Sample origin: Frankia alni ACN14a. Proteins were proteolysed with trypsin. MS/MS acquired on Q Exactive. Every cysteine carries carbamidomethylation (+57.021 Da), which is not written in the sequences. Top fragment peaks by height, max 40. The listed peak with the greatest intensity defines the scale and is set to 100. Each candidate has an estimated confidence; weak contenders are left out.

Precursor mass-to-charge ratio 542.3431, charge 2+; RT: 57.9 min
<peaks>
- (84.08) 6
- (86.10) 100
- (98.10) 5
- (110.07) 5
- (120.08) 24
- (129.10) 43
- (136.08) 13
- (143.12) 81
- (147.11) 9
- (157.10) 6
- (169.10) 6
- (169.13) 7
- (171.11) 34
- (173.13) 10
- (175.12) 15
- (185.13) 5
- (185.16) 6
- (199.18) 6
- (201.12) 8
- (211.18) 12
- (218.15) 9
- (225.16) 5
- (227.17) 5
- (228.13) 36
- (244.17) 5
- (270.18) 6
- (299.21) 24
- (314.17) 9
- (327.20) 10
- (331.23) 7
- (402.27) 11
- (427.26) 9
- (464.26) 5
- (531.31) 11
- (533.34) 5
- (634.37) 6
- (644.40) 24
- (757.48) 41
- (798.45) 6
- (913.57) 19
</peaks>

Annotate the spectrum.
* 147.11 = y1
* 218.15 = y2
* 331.23 = y3
* 402.27 = y4
* 531.31 = y5
* 644.40 = y6
* 757.48 = y7
* 913.57 = y9
* 171.11 = b2
* 228.13 = b3
* 327.20 = b4
* 129.10 = y1-H2O
* 201.12 = y2-NH3
* 143.12 = a2
* 299.21 = a4
* 533.34 = p-H2O++
* 157.10 = internal GV
* 185.13 = internal AL
* 199.18 = internal LL-CO
* 227.17 = internal LL
* 270.18 = internal LGV
* 314.17 = internal LEA
* 427.26 = internal LLEA
* 84.08 = imm K-NH3
* 86.10 = imm L/I

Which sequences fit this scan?
1) GLGVLLEALAK, firm

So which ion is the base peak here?
Ion: imm L/I. m/z: 86.10. Corresponds to the immonium ion of leucine or isoleucine.

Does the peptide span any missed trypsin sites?
The peptide contains none.

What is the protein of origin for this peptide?
Glycosyl transferase (FRAAL0025, Q0RUN1), residues 220 to 230.